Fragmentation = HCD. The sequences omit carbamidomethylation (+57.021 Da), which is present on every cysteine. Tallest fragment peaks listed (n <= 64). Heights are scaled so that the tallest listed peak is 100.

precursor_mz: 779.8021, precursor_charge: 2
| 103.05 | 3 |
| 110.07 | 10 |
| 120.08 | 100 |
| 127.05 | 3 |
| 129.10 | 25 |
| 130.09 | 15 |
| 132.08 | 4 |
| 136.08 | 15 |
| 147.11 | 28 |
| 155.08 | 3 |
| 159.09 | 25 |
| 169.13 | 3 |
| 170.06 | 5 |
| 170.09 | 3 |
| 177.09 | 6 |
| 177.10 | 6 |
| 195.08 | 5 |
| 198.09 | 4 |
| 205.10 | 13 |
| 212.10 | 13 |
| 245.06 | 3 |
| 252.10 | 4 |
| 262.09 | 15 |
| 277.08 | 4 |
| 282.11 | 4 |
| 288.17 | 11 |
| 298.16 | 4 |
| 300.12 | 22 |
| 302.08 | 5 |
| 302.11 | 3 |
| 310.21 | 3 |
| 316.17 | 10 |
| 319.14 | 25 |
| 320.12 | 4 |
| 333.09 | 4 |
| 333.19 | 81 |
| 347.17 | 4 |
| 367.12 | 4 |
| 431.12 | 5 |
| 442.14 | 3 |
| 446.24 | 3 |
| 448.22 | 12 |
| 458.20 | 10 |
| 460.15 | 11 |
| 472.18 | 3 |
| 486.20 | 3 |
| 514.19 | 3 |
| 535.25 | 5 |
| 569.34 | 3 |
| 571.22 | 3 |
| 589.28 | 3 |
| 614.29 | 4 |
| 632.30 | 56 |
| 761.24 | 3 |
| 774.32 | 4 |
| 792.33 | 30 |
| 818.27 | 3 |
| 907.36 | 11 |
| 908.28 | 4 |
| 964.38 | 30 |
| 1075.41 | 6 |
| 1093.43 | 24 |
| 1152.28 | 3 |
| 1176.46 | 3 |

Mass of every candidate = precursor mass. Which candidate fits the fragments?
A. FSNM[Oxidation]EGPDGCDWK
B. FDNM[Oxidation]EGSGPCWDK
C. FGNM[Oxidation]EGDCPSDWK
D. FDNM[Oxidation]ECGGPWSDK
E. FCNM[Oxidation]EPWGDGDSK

C, that is, FGNM[Oxidation]EGDCPSDWK. Matched b and y ion counts: 3 for A, 2 for B, 11 for C, 3 for D and 1 for E.

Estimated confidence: near certain, 99%
Fragment matches: 120.08 -> immonium F; 333.19 -> y2; 632.30 -> y5; 792.33 -> y6; 964.38 -> y8; 147.11 -> y1; 129.10 -> y1-H2O; 319.14 -> b3; 159.09 -> immonium W; 1093.43 -> y9; 300.12 -> internal PSD; 130.09 -> y1-NH3; 262.09 -> internal NM[Oxidation]; 205.10 -> b2; 448.22 -> y3; 460.15 -> internal DCPS; 907.36 -> y7; 316.17 -> y2-NH3; 177.10 -> a2; 1075.41 -> y9-H2O; 535.25 -> y4; 333.09 -> internal GDC; 614.29 -> y5-H2O; 277.08 -> internal M[Oxidation]E; 774.32 -> y6-H2O; 282.11 -> internal PSD-H2O; 1176.46 -> y10-CH4SO; 302.11 -> b3-NH3; 486.20 -> internal PSDW